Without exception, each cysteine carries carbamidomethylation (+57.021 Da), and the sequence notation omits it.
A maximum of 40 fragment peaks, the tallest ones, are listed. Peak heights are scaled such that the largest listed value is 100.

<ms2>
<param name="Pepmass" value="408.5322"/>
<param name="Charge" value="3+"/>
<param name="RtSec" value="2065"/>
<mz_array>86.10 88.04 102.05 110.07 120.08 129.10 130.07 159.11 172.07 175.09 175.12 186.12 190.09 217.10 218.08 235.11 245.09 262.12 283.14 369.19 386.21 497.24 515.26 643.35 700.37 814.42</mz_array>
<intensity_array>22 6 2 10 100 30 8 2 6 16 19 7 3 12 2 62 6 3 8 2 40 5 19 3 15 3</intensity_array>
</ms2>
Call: DFFNGKEPNR
Confidence in the match: 0.99
Molecular formula: C54H78N16O17
Mass error: +1.4 ppm
Bonds covered: 6 of 9
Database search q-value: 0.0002
Protein: Chaperonin protein BiP (BN1205_095730, A0A0F7V8D8)
Protein's organism: Toxoplasma gondii
Neutral mass: 1222.575 Da
Order not fixed by the main ion series: D1-F3, P8-N9
What each peak is:
mz,ion
88.04,a1+
102.05,immonium E
120.08,immonium F
175.12,y1+
186.12,int(GK)
235.11,a2+
245.09,b2-H2O+
262.12,int(FN)
369.19,y3-NH3+
386.21,y3+
497.24,y4-H2O+
515.26,y4+
643.35,y5+
700.37,y6+
814.42,y7+

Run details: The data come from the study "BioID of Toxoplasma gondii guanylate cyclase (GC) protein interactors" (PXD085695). Sample from Toxoplasma gondii RH. Sample details: strain: RH; material: tachyzoites (purified from human foreskin fibroblasts); treatment: biotin 160 µM; time: 18 h; medium: D10 medium on human foreskin fibroblasts; extract: streptavidin pull-down of biotinylated proteins, on-bead trypsin digest. Enzyme used for proteolysis: trypsin. Instrument used: Q Exactive.